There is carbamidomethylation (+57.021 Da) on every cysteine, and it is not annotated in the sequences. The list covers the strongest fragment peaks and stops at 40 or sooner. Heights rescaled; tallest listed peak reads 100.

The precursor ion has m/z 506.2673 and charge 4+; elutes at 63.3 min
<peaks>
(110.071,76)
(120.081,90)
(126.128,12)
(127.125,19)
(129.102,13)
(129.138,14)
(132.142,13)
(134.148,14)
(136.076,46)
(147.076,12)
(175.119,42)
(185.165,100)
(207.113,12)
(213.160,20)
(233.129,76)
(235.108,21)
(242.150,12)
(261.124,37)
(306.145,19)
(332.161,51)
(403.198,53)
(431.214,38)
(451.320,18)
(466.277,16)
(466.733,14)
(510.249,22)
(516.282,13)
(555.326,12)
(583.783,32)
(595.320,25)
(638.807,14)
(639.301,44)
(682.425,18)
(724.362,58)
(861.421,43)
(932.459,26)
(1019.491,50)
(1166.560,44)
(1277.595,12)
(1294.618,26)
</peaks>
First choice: VIPYAAIQFSAHEEYKR (prob. 99%)
PTMs: none; Precursor error: +1.5 ppm; Matched intensity: 89%; Backbone bonds with an ion: 10 of 16; Precursor neutral mass: 2021.040 Da; Stretches of unproven order: V1-I2, P3-I7, Y15-K16
Peak labels: immonium H (110.07); immonium F (120.08); immonium Y (136.08); y1 (175.12); a2 (185.17); internal-YA-CO (207.11); b2 (213.16); internal-PY-CO (233.13); internal-YA (235.11); internal-IQ (242.15); internal-PY (261.12); internal-YAA (306.15); internal-PYA (332.16); internal-PYAA (403.20); y6(2+) (431.21); y3 (466.28); y7(2+) (466.73); y8(2+) (510.25); internal-PYAAI (516.28); y9(2+) (583.78); y4 (595.32); y10-H2O(2+) (638.81); y10-NH3(2+) (639.30); y5 (724.36); y6 (861.42); y7 (932.46); y8 (1019.49); y9 (1166.56); y10-NH3 (1277.60); y10 (1294.62)

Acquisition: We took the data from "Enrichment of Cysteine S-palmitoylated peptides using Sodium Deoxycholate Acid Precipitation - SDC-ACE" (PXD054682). Organisms in this study: Acyrthosiphon pisum and Mus musculus. Sample conditions: material: tissue membrane protein fraction (pooled TMT mix of six tissues); tmt channels: kidney, heart, brain, liver, brown adipose tissue, white adipose tissue (2 replicates each), tissue mixture; extract: SDC-ACE enriched de-palmitoylated peptides; method: TMTpro labelling, high pH RP fractionation, Orbitrap Exploris 480, HCD; fraction: high pH fraction 03. Protease used: trypsin. Tandem mass spectra were obtained by HCD.